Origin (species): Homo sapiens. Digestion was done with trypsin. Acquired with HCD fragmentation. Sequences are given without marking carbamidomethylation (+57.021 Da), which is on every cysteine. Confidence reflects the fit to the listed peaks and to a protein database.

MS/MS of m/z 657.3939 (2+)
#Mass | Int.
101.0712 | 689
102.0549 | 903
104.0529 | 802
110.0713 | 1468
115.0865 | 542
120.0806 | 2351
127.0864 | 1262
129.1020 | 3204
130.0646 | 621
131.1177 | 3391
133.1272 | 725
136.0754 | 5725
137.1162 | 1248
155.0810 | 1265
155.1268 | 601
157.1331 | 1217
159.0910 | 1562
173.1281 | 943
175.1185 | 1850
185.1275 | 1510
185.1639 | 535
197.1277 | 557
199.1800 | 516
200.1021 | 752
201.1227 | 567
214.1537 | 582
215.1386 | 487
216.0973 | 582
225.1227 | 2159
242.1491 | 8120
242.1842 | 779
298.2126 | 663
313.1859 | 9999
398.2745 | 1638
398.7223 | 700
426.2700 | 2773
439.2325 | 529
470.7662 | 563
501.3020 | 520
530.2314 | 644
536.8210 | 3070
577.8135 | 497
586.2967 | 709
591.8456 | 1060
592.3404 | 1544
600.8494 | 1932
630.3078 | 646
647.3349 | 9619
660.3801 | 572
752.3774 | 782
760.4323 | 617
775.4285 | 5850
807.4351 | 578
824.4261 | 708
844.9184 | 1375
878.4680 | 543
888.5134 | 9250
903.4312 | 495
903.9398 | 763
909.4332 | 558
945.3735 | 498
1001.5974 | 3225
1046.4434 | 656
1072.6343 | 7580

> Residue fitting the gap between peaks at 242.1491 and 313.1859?
The separation is 71.0368, consistent with alanine (A) at residue mass 71.0371.

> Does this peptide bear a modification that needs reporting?
No.

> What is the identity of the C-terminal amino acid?
Arginine (R).

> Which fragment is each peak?
101.0712 is immonium Q, 104.0529 is immonium M, 157.1331 is internal-AI-CO, 175.1185 is y_1, 185.1275 is internal-AI, 200.1021 is internal-QA, 214.1537 is a_2, 225.1227 is b_2-NH3, 242.1491 is b_2, 242.1842 is internal-LK, 298.2126 is internal-AIL, 313.1859 is b_3, 398.2745 is a_4, 426.2700 is b_4, 501.3020 is y_8²⁺, 536.8210 is y_9²⁺, 592.3404 is y_10-NH3²⁺, 600.8494 is y_10²⁺, 630.3078 is y_5-NH3, 647.3349 is y_5, 775.4285 is y_6, 888.5134 is y_7, 1001.5974 is y_8, 1072.6343 is y_9

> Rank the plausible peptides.
LQAILKPMMLR, firm, 99%